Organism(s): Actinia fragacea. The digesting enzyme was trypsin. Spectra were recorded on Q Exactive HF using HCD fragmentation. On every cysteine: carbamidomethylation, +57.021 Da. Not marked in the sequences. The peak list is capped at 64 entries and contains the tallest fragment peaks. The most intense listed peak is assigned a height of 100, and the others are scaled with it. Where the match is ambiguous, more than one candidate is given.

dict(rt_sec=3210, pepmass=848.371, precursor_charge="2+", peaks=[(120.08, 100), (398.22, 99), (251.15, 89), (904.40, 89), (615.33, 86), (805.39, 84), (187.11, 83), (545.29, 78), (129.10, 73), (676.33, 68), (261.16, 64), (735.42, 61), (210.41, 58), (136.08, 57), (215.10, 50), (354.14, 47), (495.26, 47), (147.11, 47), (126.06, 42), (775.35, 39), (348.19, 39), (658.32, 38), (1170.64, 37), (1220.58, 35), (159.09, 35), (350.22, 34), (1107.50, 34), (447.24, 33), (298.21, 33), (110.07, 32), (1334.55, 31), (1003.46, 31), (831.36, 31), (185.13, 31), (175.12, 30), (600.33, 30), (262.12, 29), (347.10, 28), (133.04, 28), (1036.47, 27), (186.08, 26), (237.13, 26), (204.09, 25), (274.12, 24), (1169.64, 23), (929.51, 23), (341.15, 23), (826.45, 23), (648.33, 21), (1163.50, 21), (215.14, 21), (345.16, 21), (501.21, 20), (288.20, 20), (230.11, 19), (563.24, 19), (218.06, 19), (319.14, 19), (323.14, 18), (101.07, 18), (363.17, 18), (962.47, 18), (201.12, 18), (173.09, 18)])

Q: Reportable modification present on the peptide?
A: No modifications to list.

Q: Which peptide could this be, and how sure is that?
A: DVFGNCVECPAWNK 0.99

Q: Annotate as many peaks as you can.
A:
* 120.08 = Imm-F
* 904.40 = y7
* 615.33 = y5
* 187.11 = a2
* 129.10 = y1-H2O
* 261.16 = y2
* 215.10 = b2
* 147.11 = y1
* 775.35 = y6
* 159.09 = Imm-W
* 447.24 = y3
* 1334.55 = y11
* 1003.46 = y8
* 133.04 = Imm-C(cam)
* 1163.50 = y9
* 319.14 = internal FGN

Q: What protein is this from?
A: Uncharacterized protein LOC116303762 (LOC116303762, A0A6P8ISL7, Actinia tenebrosa), residues 1065 to 1078.

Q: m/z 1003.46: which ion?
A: Identity of m/z 1003.46: y8 - the last 8 residues (VECPAWNK), charge 1+.

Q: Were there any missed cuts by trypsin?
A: It has none.

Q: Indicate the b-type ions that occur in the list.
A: b2.